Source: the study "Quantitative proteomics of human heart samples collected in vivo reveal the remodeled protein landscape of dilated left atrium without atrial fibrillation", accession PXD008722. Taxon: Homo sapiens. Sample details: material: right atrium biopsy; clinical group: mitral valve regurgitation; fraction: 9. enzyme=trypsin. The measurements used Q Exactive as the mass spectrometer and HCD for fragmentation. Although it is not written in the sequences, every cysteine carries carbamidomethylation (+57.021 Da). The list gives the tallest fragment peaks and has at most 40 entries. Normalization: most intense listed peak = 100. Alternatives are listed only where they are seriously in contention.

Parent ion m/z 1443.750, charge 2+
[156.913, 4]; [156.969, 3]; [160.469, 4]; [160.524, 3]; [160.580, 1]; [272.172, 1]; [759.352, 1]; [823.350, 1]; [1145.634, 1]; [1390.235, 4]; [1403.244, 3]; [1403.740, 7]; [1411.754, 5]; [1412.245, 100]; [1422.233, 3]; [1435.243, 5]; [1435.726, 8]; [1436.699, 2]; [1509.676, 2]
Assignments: y2+ 272.172, b9+ 823.350, b9-CH4SO+ 759.352, precursor-CH4SO++ 1411.754, precursor-NH3++ 1435.243
Leading candidate: AHNM(ox)AGPGAPVTTTEPVTVQEILQRPR [60%]
Precursor neutral mass: 2885.485 Da